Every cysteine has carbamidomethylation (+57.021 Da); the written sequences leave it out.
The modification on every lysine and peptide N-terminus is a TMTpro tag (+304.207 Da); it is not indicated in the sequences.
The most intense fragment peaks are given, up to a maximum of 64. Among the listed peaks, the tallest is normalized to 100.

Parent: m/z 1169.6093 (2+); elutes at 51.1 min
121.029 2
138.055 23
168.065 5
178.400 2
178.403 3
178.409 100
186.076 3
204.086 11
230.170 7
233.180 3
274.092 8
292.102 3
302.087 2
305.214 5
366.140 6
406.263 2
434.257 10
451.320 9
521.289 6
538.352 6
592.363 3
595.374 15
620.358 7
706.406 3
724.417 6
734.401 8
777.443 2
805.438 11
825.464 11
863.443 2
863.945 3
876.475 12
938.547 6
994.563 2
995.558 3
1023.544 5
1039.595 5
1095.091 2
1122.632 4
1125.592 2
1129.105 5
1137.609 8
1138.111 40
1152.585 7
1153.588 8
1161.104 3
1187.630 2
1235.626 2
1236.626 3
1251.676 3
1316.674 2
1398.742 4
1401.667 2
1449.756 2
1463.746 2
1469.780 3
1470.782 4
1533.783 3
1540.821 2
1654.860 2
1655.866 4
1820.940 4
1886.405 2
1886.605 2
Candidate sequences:
  ESVNAAFEM(+15.99)TLTEGSK [secure]
Share of listed intensity explained: 43%
Bond coverage: 15 of 15
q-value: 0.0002
Organism: Homo sapiens
Neutral mass: 2337.204 Da
Stretches of unproven order: none
Peak assignments:
595.374 → y3
876.475 → b6
825.464 → y5
805.438 → b5
434.257 → b1
451.320 → y1
1137.609 → precursor-CH4SO^2
1153.588 → b8 isotope
734.401 → b4
1152.585 → b8
620.358 → b3
521.289 → b2
938.547 → y6
538.352 → y2
724.417 → y4
305.214 → cleaved tag
1039.595 → y7
1023.544 → b7
1398.742 → y10-CH4SO
1470.782 → y11-CH4SO isotope
1655.866 → y13-CH4SO isotope
1122.632 → y8-CH4SO
592.363 → a3
1161.104 → precursor-NH3^2
706.406 → y4-H2O
1251.676 → y9-CH4SO
1469.780 → y11-CH4SO
1236.626 → b9-CH4SO isotope
1533.783 → y11
1654.860 → y13-CH4SO
1235.626 → b9-CH4SO
406.263 → a1
1540.821 → y12-CH4SO
1449.756 → b11-CH4SO
777.443 → a5

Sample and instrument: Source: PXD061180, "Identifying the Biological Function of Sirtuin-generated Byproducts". Sample: Homo sapiens. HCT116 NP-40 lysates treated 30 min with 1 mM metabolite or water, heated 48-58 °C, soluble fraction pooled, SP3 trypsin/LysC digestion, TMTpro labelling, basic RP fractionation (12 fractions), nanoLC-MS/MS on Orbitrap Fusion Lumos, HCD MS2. Sample conditions: strain: HCT116; material: cell lysate; extract: soluble fraction after 48-58 °C heat gradient; multiplexed treatments: water control, O-acetyl-ADP-ribose, ADP-ribose, nicotinamide, NAD, AMP (1 mM each). The proteins underwent trypsin digestion. The fragmentation method was HCD, and the measurements were made on Orbitrap Fusion Lumos.